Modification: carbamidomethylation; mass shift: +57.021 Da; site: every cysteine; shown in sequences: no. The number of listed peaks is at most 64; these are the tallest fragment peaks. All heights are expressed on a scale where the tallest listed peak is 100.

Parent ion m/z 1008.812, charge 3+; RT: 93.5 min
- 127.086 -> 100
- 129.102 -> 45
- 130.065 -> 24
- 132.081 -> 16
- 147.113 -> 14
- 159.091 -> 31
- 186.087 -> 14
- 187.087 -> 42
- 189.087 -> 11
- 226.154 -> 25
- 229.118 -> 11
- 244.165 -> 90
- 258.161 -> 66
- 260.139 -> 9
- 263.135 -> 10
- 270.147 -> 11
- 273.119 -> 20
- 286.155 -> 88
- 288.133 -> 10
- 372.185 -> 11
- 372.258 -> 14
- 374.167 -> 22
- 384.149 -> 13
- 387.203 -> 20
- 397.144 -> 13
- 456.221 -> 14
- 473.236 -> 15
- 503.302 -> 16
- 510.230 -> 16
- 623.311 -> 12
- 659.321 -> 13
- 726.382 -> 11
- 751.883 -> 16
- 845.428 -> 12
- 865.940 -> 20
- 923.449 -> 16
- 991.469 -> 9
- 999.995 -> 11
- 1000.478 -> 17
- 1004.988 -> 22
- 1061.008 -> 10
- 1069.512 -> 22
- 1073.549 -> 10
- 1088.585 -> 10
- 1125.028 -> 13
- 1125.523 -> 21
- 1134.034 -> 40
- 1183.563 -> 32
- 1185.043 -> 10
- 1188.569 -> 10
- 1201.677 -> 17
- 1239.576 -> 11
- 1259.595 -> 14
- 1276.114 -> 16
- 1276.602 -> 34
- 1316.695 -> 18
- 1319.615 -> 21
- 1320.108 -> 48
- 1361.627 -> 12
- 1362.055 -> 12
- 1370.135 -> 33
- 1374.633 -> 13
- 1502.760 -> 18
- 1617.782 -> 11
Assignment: VWTSGQVEEYDLDADDINSRVEMKPK [99%]
Explained intensity: 68%; Bonds covered: 18 of 25; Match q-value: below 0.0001; Taxon: Mus musculus; Observed mass: 3023.414 Da; Residues whose order the peaks leave open: V1-W2, G5-Q6, A14-D15, N18-E22
Explained peaks: 147.113 is y1, 244.165 is y2, 372.258 is y3, 503.302 is y4, 1088.585 is y9, 1201.677 is y10, 1316.695 is y11, 1502.760 is y13, 751.883 is y13²⁺, 1617.782 is y14, 865.940 is y15²⁺, 923.449 is y16²⁺, 1004.988 is y17²⁺, 1069.512 is y18²⁺, 1134.034 is y19²⁺, 1183.563 is y20²⁺, 1276.114 is y22²⁺, 1319.615 is y23²⁺, 1370.135 is y24²⁺, 286.155 is b2, 387.203 is b3, 659.321 is b6, 129.102 is y1-H2O, 226.154 is y2-H2O, 1061.008 is y18-NH3²⁺, 1125.028 is y19-H2O²⁺, 1125.523 is y19-NH3²⁺, 1361.627 is y24-NH3²⁺, 456.221 is b4-H2O, 258.161 is a2, 186.087 is int. GQ, 189.087 is int. TS, 229.118 is int. VE, 260.139 is int. WT-CO, 273.119 is int. SGQ, 288.133 is int. WT, 372.185 is int. SGQV, 374.167 is int. TSGQ, 159.091 is imm. W, 1320.108 is y23²⁺ M+1

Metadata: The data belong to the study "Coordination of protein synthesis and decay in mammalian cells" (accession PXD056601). The sample was sourced from Mus musculus. Peptides were produced with trypsin as the protease. MS/MS on Orbitrap Exploris 480, fragmentation by HCD.